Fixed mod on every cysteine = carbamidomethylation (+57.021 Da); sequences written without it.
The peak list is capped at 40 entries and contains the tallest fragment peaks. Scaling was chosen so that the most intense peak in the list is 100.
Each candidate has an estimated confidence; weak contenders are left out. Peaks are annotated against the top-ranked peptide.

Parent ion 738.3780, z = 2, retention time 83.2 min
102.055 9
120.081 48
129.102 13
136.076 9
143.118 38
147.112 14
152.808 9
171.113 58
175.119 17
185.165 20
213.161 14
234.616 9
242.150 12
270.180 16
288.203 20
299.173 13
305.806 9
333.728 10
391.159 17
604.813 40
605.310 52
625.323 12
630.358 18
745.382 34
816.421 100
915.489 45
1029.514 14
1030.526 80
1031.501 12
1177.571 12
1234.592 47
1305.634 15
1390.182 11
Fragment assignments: 102.055 = immonium E | 120.081 = immonium F | 143.118 = a2 | 171.113 = b2 | 175.119 = y1 | 185.165 = int(IV-CO) | 213.161 = int(IV) | 242.150 = b3 | 299.173 = b4 | 391.159 = int(AGFD) | 630.358 = y5 | 745.382 = y6 | 816.421 = y7 | 915.489 = y8 | 1030.526 = y9 | 1177.571 = y10 | 1234.592 = y11 | 1305.634 = y12
Proposed peptide: VAAGFDVADNEIVR (very high, 99%)
Modified residues: none
Error: -0.1 ppm
Matched intensity: 70%
Bonds covered: 9 of 13
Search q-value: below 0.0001
Observed mass: 1474.741 Da
Order taken from the database: V1-A2, N10-V13

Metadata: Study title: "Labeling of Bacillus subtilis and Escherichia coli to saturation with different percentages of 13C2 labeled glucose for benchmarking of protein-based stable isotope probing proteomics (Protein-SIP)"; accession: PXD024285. Species listed for the study: Escherichia coli and Bacillus subtilis subsp. subtilis 6051-HGW. Cell pellets lysed in SDS/DTT buffer at 95 °C, FASP tryptic digestion; 400-800 ng peptides on C18 precolumn and 50 cm PepMap C18 column, 140 min gradient, Q Exactive Plus, MS1 resolution 70,000, data-dependent MS/MS. The sample: strain: K12; material: cells; medium: M9 minimal medium with glucose; treatment: glucose-2-13C labeling; dose: 0% 13C2 glucose (natural abundance). Proteolysis: trypsin. Instrument = Q Exactive Plus; fragmentation = HCD.